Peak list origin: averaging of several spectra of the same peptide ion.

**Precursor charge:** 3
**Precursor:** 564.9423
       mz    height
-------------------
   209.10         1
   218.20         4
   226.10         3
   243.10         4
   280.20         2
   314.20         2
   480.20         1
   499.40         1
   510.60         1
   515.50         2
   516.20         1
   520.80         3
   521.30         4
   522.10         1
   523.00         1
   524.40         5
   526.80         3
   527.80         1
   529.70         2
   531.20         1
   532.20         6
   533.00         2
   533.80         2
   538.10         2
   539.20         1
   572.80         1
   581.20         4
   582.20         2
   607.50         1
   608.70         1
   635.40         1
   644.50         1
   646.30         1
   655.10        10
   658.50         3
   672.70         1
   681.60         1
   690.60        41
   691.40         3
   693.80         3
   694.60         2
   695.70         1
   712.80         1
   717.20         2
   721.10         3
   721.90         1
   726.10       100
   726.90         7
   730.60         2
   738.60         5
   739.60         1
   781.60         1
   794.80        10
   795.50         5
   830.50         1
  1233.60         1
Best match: NQAAM[Oxidation]NPRNTVFDAK
Confidence: very high
Runners-up: none in contention
Modifications: oxidation on M5; Molecular formula: C70H113N23O24S; Protein match: Ribosome-associated molecular chaperone sks2 (sks2, Q10284); Residues: 59-73; Species: Schizosaccharomyces pombe
Fragment ions:
218.20 → y2
794.80 → y7
524.40 → y9 2+
581.20 → y10 2+
655.10 → y11 2+
690.60 → y12 2+
726.10 → y13 2+
243.10 → b2
532.20 → b5
738.60 → b13 2+
515.50 → y9-H2O 2+
226.10 → b2-NH3

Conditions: The sample material stems from Schizosaccharomyces pombe. MS2 fragmentation method: CID. Low-resolution MS/MS; allow 0.5 m/z on fragment masses.